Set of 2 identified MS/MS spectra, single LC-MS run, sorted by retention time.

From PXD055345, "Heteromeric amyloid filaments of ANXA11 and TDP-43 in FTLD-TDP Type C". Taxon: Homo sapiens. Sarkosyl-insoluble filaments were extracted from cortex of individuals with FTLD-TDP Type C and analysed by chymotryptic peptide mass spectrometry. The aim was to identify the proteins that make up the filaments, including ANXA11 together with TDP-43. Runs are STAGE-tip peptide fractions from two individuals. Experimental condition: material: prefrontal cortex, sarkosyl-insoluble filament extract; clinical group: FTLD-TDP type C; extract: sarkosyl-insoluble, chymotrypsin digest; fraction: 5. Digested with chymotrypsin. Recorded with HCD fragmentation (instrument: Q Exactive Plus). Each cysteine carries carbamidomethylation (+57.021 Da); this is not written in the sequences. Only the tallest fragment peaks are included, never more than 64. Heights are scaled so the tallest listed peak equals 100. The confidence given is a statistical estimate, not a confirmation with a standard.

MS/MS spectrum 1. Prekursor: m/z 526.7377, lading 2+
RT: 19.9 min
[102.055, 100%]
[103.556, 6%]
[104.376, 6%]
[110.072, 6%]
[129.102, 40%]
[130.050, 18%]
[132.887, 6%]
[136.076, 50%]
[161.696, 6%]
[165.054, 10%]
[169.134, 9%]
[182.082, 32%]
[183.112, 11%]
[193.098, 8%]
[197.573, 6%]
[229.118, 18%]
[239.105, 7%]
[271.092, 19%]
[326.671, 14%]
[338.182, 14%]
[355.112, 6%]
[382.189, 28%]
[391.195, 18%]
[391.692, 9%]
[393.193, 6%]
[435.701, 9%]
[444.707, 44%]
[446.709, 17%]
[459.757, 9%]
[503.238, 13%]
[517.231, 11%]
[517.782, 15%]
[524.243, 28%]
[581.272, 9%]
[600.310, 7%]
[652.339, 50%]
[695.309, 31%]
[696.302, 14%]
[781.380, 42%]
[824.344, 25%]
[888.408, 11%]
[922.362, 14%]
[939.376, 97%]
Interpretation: IDENQDRY
How sure: 0.99
Protein match: Cytosolic non-specific dipeptidase (CNDP2, Q96KP4)
Ion assignments:
[102.055, 100%] imm E
[103.556, 6%] none
[104.376, 6%] none
[110.072, 6%] none
[129.102, 40%] none
[130.050, 18%] none
[132.887, 6%] none
[136.076, 50%] imm Y
[161.696, 6%] none
[165.054, 10%] none
[169.134, 9%] none
[182.082, 32%] y_1
[183.112, 11%] none
[193.098, 8%] none
[197.573, 6%] none
[229.118, 18%] b_2
[239.105, 7%] none
[271.092, 19%] none
[326.671, 14%] none
[338.182, 14%] y_2
[355.112, 6%] none
[382.189, 28%] none
[391.195, 18%] none
[391.692, 9%] none
[393.193, 6%] none
[435.701, 9%] none
[444.707, 44%] none
[446.709, 17%] none
[459.757, 9%] none
[503.238, 13%] none
[517.231, 11%] none
[517.782, 15%] none
[524.243, 28%] none
[581.272, 9%] y_4
[600.310, 7%] none
[652.339, 50%] none
[695.309, 31%] y_5
[696.302, 14%] none
[781.380, 42%] none
[824.344, 25%] y_6
[888.408, 11%] none
[922.362, 14%] y_7-NH3
[939.376, 97%] y_7

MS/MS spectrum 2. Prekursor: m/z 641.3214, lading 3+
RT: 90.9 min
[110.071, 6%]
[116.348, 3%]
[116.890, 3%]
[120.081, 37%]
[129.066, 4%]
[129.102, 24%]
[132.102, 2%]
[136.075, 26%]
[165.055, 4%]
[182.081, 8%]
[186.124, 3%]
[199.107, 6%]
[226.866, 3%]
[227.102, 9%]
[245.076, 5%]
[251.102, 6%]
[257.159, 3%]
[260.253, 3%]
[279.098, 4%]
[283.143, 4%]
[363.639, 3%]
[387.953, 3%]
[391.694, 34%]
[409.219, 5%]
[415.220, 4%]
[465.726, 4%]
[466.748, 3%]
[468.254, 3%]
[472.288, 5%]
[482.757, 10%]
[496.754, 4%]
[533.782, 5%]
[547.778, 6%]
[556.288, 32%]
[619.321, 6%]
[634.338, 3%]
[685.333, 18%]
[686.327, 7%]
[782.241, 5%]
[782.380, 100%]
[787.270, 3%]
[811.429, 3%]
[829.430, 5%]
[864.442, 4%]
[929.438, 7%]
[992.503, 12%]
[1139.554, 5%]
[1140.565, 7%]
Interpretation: AGKSKIEDYFPEFARY picked at isotope +1
How sure: 0.99
Protein match: Guanine nucleotide-binding protein G(s) subunit alpha isoforms short (GNAS, P63092)
Ion assignments:
[110.071, 6%] none
[116.348, 3%] none
[116.890, 3%] none
[120.081, 37%] b_3-H2O²⁺
[129.066, 4%] b_2
[129.102, 24%] none
[132.102, 2%] none
[136.075, 26%] imm Y
[165.055, 4%] none
[182.081, 8%] y_1
[186.124, 3%] int. GK
[199.107, 6%] int. PE-CO
[226.866, 3%] none
[227.102, 9%] int. PE
[245.076, 5%] int. ED
[251.102, 6%] int. DY-CO
[257.159, 3%] b_3
[260.253, 3%] none
[279.098, 4%] int. DY
[283.143, 4%] none
[363.639, 3%] none
[387.953, 3%] none
[391.694, 34%] y_6²⁺
[409.219, 5%] y_3
[415.220, 4%] b_8²⁺
[465.726, 4%] none
[466.748, 3%] none
[468.254, 3%] none
[472.288, 5%] b_5
[482.757, 10%] none
[496.754, 4%] b_9²⁺
[533.782, 5%] none
[547.778, 6%] none
[556.288, 32%] y_4
[619.321, 6%] none
[634.338, 3%] none
[685.333, 18%] y_5
[686.327, 7%] none
[782.241, 5%] none
[782.380, 100%] y_6
[787.270, 3%] none
[811.429, 3%] b_8-H2O
[829.430, 5%] b_8
[864.442, 4%] none
[929.438, 7%] y_7
[992.503, 12%] b_9
[1139.554, 5%] b_10
[1140.565, 7%] b_10 13C